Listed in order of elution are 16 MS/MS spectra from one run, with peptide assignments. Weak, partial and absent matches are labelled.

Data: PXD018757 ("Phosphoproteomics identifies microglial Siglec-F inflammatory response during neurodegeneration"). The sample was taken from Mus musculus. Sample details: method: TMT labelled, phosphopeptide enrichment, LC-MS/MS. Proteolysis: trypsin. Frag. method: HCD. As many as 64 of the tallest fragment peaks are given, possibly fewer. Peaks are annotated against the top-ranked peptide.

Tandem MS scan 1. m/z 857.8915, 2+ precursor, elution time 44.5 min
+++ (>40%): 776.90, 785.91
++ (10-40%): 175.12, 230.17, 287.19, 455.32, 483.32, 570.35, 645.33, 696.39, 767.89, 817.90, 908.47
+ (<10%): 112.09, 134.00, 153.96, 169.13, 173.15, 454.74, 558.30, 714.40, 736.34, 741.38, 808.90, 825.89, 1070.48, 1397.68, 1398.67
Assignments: y_1 at 175.12; b_1 at 287.19; b_3 at 483.32; b_4 at 570.35; y_5-CH4SO at 558.30; y_6-CH4SO at 645.33; b_6-H3PO4 at 696.39; b_8-H3PO4 at 908.47; a_3 at 455.32; p-H3PO4^2 at 808.90; p-CH4SO^2 at 825.89; imm R-NH3 at 112.09; cleaved tag at 230.17
Proposed peptide: [+229.1629]-GPVSGS[+79.9663]PDSM[+15.9949]NVSR 50%; alternatively [+229.1629]-GPVSGSPDS[+79.9663]M[+15.9949]NVSR 20%; alternatively [+229.1629]-GPVSGSPDSM[+15.9949]NVS[+79.9663]R 15%
Observed mass: 1713.768 Da

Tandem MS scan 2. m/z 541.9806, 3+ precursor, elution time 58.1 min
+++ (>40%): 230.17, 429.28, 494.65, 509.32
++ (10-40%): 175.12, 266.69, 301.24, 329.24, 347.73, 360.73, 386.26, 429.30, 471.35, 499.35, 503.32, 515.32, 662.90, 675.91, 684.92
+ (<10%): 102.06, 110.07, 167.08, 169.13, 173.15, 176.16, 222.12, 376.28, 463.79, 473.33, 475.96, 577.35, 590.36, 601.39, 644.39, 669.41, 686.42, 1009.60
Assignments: y_1 at 175.12; y_2^2 at 266.69; y_5^2 at 429.28; b_1 at 329.24; b_2 at 386.26; b_3 at 499.35; y_3-NH3 at 644.39; y_6-H3PO4^2 at 463.79; b_5-H3PO4 at 669.41; a_1 at 301.24; a_3 at 471.35; p-H3PO4^3 at 509.32; imm E at 102.06; cleaved tag at 230.17
Proposed peptide: [+229.1629]-VGITS[+79.9663]PVEK[+229.1629]R 95%; alternatively [+229.1629]-VGIT[+79.9663]SPVEK[+229.1629]R 5%
Monoisotopic mass: 1622.9163 Da
Precursor error: +2.3 ppm
Observed mass: 1622.920 Da

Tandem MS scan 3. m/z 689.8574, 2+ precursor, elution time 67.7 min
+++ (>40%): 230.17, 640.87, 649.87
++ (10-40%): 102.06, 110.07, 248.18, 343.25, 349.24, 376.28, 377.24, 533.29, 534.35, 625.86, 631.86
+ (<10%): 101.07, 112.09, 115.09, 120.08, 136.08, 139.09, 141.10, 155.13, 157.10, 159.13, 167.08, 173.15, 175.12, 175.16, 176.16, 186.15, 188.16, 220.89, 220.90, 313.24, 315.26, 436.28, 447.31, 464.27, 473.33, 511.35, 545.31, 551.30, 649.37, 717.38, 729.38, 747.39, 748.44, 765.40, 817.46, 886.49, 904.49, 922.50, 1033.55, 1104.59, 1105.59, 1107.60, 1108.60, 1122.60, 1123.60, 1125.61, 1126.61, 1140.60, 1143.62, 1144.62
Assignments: y_1 at 376.28; y_2 at 447.31; y_3 at 534.35; y_4 at 649.37; y_5 at 748.44; b_1 at 377.24; b_2 at 464.27; y_6-H3PO4 at 817.46; y_7-H3PO4 at 904.49; b_3-H3PO4 at 533.29; b_5-H3PO4 at 747.39; a_1 at 349.24; a_2 at 436.28; p-H3PO4^2 at 640.87; imm F at 120.08; cleaved tag at 230.17
Proposed peptide: [+229.1629]-FSS[+79.9663]VDSAK[+229.1629] 99%
Monoisotopic mass: 1377.6947 Da
Precursor error: +4.0 ppm
Observed mass: 1377.700 Da

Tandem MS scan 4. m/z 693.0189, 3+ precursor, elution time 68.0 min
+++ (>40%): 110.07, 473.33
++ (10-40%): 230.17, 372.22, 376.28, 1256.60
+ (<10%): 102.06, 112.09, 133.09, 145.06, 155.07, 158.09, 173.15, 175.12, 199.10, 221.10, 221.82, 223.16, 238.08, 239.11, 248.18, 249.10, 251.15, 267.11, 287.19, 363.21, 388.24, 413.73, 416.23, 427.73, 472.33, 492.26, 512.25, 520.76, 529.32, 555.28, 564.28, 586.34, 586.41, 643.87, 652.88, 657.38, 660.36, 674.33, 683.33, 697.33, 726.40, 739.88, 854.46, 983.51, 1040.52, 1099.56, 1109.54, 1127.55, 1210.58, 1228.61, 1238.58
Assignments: y_1 at 376.28; y_2 at 473.33; y_3 at 586.41; b_1 at 287.19; b_2 at 416.23; b_3 at 529.32; b_4 at 586.34; b_5 at 657.38; b_6-H3PO4 at 726.40; b_7-H3PO4 at 854.46; b_8-H3PO4 at 983.51; b_9-H3PO4 at 1040.52; b_10-H3PO4 at 1127.55; b_11-H3PO4 at 1256.60; b_12-H3PO4^2 at 697.33; a_2 at 388.24; p-H3PO4^3 at 660.36; int GS at 145.06; int HI-CO at 223.16; int EH-CO at 239.11; int EH-H2O at 249.10; int HI at 251.15; int EH at 267.11; imm E at 102.06; imm H at 110.07; cleaved tag at 230.17
Proposed peptide: [+229.1629]-GELGAS[+79.9663]QEGSEHIPK[+229.1629] 99%
Monoisotopic mass: 2076.0294 Da
Precursor error: +2.6 ppm
Observed mass: 2076.035 Da

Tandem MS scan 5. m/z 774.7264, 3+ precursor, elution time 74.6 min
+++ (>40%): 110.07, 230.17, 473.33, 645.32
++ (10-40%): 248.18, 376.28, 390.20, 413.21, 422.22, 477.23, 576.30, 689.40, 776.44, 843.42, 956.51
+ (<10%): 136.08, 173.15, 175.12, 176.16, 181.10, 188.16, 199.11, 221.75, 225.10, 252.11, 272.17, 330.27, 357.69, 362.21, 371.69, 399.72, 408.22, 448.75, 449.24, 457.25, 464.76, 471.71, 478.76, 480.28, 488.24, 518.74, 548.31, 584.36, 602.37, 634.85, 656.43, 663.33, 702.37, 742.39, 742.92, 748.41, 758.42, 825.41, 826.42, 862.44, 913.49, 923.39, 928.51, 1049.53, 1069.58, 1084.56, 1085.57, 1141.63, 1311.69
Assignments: y_1 at 376.28; y_2 at 473.33; y_3 at 602.37; y_4 at 689.40; y_5 at 776.44; y_6 at 913.49; y_6^2 at 457.25; y_8 at 1084.56; b_1 at 390.20; b_2 at 477.23; b_3 at 576.30; y_3-H2O at 584.36; y_5-H2O at 758.42; b_4-H3PO4 at 645.32; b_6-H3PO4 at 843.42; b_6-H2O at 923.39; b_7-H3PO4 at 956.51; b_8-H3PO4 at 1069.58; b_11-H3PO4 at 1311.69; a_1 at 362.21; a_2 at 449.24; a_3 at 548.31; int PT-H2O at 181.10; int PT at 199.11; int HS at 225.10; int NH at 252.11; imm H at 110.07; cleaved tag at 230.17; y_8 13C at 1085.57
Proposed peptide: [+229.1629]-C[+57.0215]SVS[+79.9663]PTLLAGNHSSEPK[+229.1629] 90%; alternatively [+229.1629]-C[+57.0215]SVSPT[+79.9663]LLAGNHSSEPK[+229.1629] 5%
Monoisotopic mass: 2321.1492 Da
Precursor error: +3.5 ppm
Observed mass: 2321.157 Da

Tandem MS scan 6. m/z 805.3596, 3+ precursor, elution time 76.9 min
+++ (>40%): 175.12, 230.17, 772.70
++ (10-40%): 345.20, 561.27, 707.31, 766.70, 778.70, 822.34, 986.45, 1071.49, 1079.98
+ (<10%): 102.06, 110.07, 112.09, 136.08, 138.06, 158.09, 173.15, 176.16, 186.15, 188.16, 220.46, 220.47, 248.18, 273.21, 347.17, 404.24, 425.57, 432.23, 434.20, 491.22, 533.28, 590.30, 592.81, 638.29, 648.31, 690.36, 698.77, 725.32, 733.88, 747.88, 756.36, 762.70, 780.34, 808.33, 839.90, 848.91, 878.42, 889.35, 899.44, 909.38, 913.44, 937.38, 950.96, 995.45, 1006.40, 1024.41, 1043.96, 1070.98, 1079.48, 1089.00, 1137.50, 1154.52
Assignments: y_1 at 175.12; y_3 at 347.17; y_4 at 434.20; y_5 at 491.22; y_6 at 638.29; b_1 at 345.20; b_2 at 432.23; b_3 at 561.27; b_4 at 648.31; b_5 at 808.33; b_6 at 937.38; b_7 at 1024.41; b_8 at 1137.50; b_9^2 at 747.88; y_1-NH3 at 158.09; y_7-H3PO4 at 707.31; y_8-H3PO4 at 822.34; y_9-H3PO4^2 at 590.30; y_11-H3PO4^2 at 690.36; y_14-H3PO4^2 at 878.42; y_16-H3PO4^2 at 986.45; b_7-H2O at 1006.40; b_11-H3PO4^2 at 839.90; b_12-H3PO4^2 at 913.44; b_16-H3PO4^2 at 1071.49; a_2 at 404.24; a_3 at 533.28; a_5 at 780.34; a_6 at 909.38; p-H3PO4^3 at 772.70; imm E at 102.06; imm R-NH3 at 112.09; cleaved tag at 230.17
Proposed peptide: [+229.1629]-DSESC[+57.0215]ESLK[+229.1629]DS[+79.9663]FGSGDR 99%
Monoisotopic mass: 2413.0510 Da
Precursor error: +2.5 ppm
Observed mass: 2413.057 Da

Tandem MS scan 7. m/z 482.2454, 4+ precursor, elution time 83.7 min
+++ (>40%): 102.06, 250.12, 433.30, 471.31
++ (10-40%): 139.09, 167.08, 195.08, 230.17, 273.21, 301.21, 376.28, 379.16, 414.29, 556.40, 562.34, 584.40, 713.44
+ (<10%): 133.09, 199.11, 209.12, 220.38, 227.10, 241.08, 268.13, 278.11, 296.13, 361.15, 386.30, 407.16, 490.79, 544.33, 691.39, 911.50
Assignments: y_1 at 376.28; y_2 at 433.30; y_3 at 562.34; y_4 at 691.39; b_1 at 301.21; b_2 at 414.29; b_3 at 471.31; b_4 at 584.40; b_5 at 713.44; y_3-H2O at 544.33; b_7-H3PO4 at 911.50; a_1 at 273.21; a_2 at 386.30; a_4 at 556.40; int PE-CO at 199.11; int PE at 227.10; imm E at 102.06; cleaved tag at 230.17
Proposed peptide: [+229.1629]-ALGLEES[+79.9663]PEEEGK[+229.1629] 99%
Monoisotopic mass: 1924.9436 Da
Precursor error: +4.6 ppm
Observed mass: 1924.952 Da

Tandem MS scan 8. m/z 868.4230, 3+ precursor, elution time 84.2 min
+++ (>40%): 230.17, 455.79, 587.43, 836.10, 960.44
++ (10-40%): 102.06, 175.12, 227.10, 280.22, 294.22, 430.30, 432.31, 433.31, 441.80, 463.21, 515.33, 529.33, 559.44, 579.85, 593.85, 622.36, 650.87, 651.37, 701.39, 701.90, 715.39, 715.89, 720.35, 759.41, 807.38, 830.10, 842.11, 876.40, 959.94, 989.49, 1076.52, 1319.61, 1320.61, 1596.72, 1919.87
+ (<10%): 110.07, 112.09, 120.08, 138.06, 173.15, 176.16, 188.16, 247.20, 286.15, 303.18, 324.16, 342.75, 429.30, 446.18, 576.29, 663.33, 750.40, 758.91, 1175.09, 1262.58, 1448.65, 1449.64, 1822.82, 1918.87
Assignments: y_1 at 175.12; y_2 at 303.18; y_3 at 463.21; y_4 at 576.29; y_5 at 663.33; y_6 at 720.35; y_7 at 807.38; b_1 at 587.43; b_1^2 at 294.22; b_2^2 at 342.75; b_4^2 at 455.79; b_5^2 at 529.33; b_6^2 at 593.85; b_7^2 at 622.36; b_8^2 at 650.87; b_9^2 at 715.39; b_10^2 at 758.91; y_2-NH3 at 286.15; y_3-NH3 at 446.18; y_8-H3PO4 at 876.40; y_9-H3PO4 at 989.49; y_10-H3PO4 at 1076.52; y_12-H3PO4 at 1262.58; y_13-H3PO4 at 1319.61; y_14-H3PO4 at 1448.65; y_18-H3PO4 at 1918.87; y_18-H3PO4^2 at 959.94; a_1 at 559.44; int PE at 227.10; int PPE at 324.16; imm E at 102.06; imm R-NH3 at 112.09; imm F at 120.08; cleaved tag at 230.17; b_8^2 13C at 651.37; b_9^2 13C at 715.89; b_10^2 13C at 759.41; y_13-H3PO4 13C at 1320.61; y_14-H3PO4 13C at 1449.64
Proposed peptide: [+229.1629]-K[+229.1629]PPEFEGGESLS[+79.9663]SGSLC[+57.0215]QR 95%
Monoisotopic mass: 2602.2504 Da
Precursor error: -1.2 ppm
Observed mass: 2602.247 Da

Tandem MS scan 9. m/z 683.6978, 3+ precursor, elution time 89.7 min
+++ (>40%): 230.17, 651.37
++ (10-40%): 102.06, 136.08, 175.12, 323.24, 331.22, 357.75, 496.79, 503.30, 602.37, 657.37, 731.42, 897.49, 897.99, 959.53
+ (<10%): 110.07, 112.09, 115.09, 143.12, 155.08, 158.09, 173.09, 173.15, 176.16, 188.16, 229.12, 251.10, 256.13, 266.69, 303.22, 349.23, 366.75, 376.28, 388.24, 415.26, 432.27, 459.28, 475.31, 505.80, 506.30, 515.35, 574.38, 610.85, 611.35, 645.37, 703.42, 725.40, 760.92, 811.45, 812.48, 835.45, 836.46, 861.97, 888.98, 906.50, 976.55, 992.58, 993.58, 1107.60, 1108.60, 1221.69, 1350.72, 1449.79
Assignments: y_1 at 175.12; y_2^2 at 266.69; y_3^2 at 323.24; b_1 at 331.22; b_2 at 432.27; b_3 at 503.30; b_4 at 602.37; b_5 at 731.42; b_7 at 959.53; y_1-NH3 at 158.09; y_2-NH3 at 515.35; y_4-H3PO4^2 at 357.75; y_5-H3PO4^2 at 415.26; y_6-H3PO4 at 992.58; y_6-H3PO4^2 at 496.79; y_7-H3PO4 at 1107.60; y_8-H3PO4^2 at 610.85; a_1 at 303.22; a_3 at 475.31; a_4 at 574.38; a_5 at 703.42; imm E at 102.06; imm R-NH3 at 112.09; imm Y at 136.08; cleaved tag at 230.17; y_7-H3PO4 13C at 1108.60
Proposed peptide: [+229.1629]-TTAVEIDYDS[+79.9663]LK[+229.1629]R 99%
Monoisotopic mass: 2048.0597 Da
Precursor error: +5.8 ppm
Observed mass: 2048.072 Da

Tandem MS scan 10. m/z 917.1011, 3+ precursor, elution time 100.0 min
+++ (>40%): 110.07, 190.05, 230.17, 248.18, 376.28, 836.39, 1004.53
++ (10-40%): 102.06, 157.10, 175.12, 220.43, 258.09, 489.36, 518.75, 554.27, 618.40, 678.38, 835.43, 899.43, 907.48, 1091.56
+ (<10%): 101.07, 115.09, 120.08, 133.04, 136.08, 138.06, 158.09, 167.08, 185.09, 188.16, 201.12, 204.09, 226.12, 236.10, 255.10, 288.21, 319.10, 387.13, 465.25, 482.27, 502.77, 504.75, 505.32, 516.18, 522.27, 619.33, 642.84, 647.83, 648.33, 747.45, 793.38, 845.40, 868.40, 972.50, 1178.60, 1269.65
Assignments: y_1 at 376.28; y_2 at 489.36; y_3 at 618.40; y_4 at 747.45; y_5 at 907.48; y_6 at 1004.53; y_6^2 at 502.77; y_7 at 1091.56; y_8 at 1178.60; b_1 at 190.05; b_2 at 319.10; b_7 at 899.43; b_8^2 at 518.75; b_9^2 at 554.27; b_2-CH4SO at 255.10; b_7-CH4SO at 835.43; b_8-CH4SO at 972.50; int PS-CO at 157.10; int PS-H2O at 167.08; int PS at 185.09; int LS at 201.12; int PC[+57.0215] at 258.09; int PC[+57.0215]E at 387.13; int EVPR at 482.27; int PC[+57.0215]EE at 516.18; int PRLDH at 619.33; imm E at 102.06; imm H at 110.07; imm C(cam) at 133.04; cleaved tag at 230.17
Proposed peptide: [+42.0106]-M[+15.9949]EVPRLDHALSS[+79.9663]PSSPC[+57.0215]EEIK[+229.1629] 75%; alternatively [+42.0106]-M[+15.9949]EVPRLDHALS[+79.9663]SPSSPC[+57.0215]EEIK[+229.1629] 15%
Observed mass: 2748.281 Da

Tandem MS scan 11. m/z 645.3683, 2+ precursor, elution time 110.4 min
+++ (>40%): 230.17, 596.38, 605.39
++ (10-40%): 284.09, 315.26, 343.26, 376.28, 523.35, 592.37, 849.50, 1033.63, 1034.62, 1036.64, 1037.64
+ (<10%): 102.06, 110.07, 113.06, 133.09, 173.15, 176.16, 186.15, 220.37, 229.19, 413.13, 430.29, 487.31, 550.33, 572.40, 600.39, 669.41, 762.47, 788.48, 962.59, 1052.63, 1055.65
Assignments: y_1 at 376.28; y_2 at 523.35; b_1 at 343.26; b_2 at 430.29; b_3 at 487.31; b_4 at 600.39; y_3-H3PO4 at 592.37; y_5-H3PO4 at 762.47; y_6-H3PO4 at 849.50; b_5-H3PO4 at 669.41; a_1 at 315.26; a_4 at 572.40; p-H3PO4^2 at 596.38; cleaved tag at 230.17
Proposed peptide: [+229.1629]-LSGLS[+79.9663]FK[+229.1629] 99%
Monoisotopic mass: 1288.7198 Da
Precursor error: +1.8 ppm
Observed mass: 1288.722 Da

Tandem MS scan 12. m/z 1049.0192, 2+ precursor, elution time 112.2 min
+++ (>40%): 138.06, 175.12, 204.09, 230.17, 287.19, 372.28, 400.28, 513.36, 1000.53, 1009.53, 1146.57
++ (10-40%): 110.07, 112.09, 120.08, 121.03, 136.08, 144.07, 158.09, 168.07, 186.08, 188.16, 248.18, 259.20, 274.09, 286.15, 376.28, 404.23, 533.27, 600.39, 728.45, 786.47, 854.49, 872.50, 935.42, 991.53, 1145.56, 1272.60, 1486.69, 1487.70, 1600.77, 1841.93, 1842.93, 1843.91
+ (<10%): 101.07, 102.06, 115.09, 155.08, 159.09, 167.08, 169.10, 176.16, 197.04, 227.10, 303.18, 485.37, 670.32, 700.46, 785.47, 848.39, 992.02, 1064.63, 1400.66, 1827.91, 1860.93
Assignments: y_1 at 175.12; y_2 at 303.18; y_3 at 404.23; y_4 at 533.27; y_6 at 848.39; y_7 at 935.42; y_9 at 1145.56; b_1 at 287.19; b_2 at 400.28; b_3 at 513.36; b_4 at 600.39; b_5 at 728.45; b_6 at 785.47; y_1-NH3 at 158.09; y_2-NH3 at 286.15; y_13-H3PO4 at 1486.69; b_7-H3PO4 at 854.49; b_9-H3PO4 at 1064.63; a_1 at 259.20; a_2 at 372.28; a_3 at 485.37; a_5 at 700.46; imm Q at 101.07; imm E at 102.06; imm R-NH3 at 112.09; imm W at 159.09; cleaved tag at 230.17; y_13-H3PO4 13C at 1487.70
Proposed peptide: [+229.1629]-GLLSQGS[+79.9663]PLSWEETQR 99%
Monoisotopic mass: 2096.0142 Da
Precursor error: +4.6 ppm
Observed mass: 2096.024 Da

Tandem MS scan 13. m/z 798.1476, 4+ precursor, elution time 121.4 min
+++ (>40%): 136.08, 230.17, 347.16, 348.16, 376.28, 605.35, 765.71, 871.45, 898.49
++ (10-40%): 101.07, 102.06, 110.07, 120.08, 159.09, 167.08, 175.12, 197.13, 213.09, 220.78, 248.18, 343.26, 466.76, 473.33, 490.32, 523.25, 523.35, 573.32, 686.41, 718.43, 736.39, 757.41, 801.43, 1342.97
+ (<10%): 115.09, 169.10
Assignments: y_1 at 376.28; y_2 at 523.35; y_3 at 686.41; y_4 at 801.43; y_5 at 898.49; b_1 at 343.26; b_6 at 757.41; b_7 at 871.45; imm Q at 101.07; imm E at 102.06; imm F at 120.08; imm Y at 136.08; cleaved tag at 230.17
Proposed peptide: [+229.1629]-IEGGNGNVAT[+79.9663]QQNSLEQLEPDYFK[+229.1629] 55%; alternatively [+229.1629]-IEGGNGNVATQQNS[+79.9663]LEQLEPDYFK[+229.1629] 35%
Observed mass: 3188.561 Da

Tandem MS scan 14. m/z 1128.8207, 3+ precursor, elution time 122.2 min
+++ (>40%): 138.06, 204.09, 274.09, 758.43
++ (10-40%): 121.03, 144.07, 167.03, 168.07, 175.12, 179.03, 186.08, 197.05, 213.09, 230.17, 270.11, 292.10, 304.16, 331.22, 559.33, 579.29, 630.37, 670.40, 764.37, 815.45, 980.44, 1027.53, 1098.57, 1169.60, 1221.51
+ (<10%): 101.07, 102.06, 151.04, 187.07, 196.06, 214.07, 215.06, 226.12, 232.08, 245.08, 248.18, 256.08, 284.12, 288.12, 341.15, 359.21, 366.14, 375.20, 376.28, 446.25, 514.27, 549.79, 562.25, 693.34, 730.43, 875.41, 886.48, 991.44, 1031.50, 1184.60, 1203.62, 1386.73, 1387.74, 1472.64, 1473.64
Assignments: y_1 at 175.12; y_2 at 304.16; y_3 at 375.20; y_5 at 579.29; y_6 at 693.34; y_7 at 764.37; y_9 at 980.44; b_1 at 359.21; b_2 at 446.25; b_3 at 559.33; b_4 at 630.37; b_5 at 758.43; b_6 at 815.45; b_8 at 1027.53; b_9 at 1098.57; b_10 at 1169.60; y_12-H3PO4 at 1221.51; a_1 at 331.22; a_5 at 730.43; int GPD at 270.11; int PDA at 284.12; int TAD at 288.12; int GPDA at 341.15; imm Q at 101.07; imm E at 102.06; cleaved tag at 230.17
Proposed peptide: [+229.1629]-ESLAQGPDAATADELS[+79.9663]SLGS[+79.9663]DSEANGFAER 40%; alternatively [+229.1629]-ESLAQGPDAATADELSS[+79.9663]LGS[+79.9663]DSEANGFAER 35%; alternatively [+229.1629]-ESLAQGPDAAT[+79.9663]ADELSSLGS[+79.9663]DSEANGFAER 15%
Observed mass: 3383.440 Da

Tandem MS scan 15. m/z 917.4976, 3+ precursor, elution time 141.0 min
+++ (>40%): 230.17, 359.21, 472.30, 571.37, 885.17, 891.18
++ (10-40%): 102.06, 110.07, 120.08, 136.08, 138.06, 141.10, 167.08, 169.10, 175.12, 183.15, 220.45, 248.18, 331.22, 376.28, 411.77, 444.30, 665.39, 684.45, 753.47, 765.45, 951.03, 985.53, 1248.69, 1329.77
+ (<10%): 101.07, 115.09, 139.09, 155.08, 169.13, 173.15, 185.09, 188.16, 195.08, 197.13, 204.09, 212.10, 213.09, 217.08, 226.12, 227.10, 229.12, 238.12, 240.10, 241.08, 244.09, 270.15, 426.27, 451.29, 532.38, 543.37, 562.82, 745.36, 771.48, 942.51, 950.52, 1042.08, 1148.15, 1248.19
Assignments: y_1 at 175.12; y_2 at 532.38; y_5^2 at 451.29; y_9 at 1329.77; y_9^2 at 665.39; y_11^2 at 765.45; y_15^2 at 950.52; b_1 at 359.21; b_2 at 472.30; b_3 at 571.37; b_4 at 684.45; b_5-H3PO4 at 753.47; a_1 at 331.22; a_2 at 444.30; a_3 at 543.37; imm Q at 101.07; imm E at 102.06; cleaved tag at 230.17
Proposed peptide: [+229.1629]-EIVIS[+79.9663]PASDTVGELEQQLK[+229.1629]R 85%; alternatively [+229.1629]-EIVISPAS[+79.9663]DTVGELEQQLK[+229.1629]R 10%
Monoisotopic mass: 2749.4669 Da
Precursor error: +1.5 ppm
Observed mass: 2749.471 Da

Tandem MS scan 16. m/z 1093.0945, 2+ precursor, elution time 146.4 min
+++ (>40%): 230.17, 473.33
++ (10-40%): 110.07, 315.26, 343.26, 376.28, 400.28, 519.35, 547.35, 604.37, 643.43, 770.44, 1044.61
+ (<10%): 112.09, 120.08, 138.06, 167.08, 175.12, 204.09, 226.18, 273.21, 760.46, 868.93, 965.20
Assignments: y_1 at 376.28; y_2 at 473.33; y_4 at 643.43; b_1 at 343.26; b_2 at 400.28; b_3 at 547.35; b_4 at 604.37; b_6-H3PO4 at 770.44; a_1 at 315.26; a_3 at 519.35; imm F at 120.08; cleaved tag at 230.17
Proposed peptide: [+229.1629]-IGFGPS[+79.9663]PFSLTEGLPK[+229.1629] 80%; alternatively [+229.1629]-IGFGPSPFS[+79.9663]LTEGLPK[+229.1629] 10%; alternatively [+229.1629]-IGFGPSPFSLT[+79.9663]EGLPK[+229.1629] 5%
Observed mass: 2184.174 Da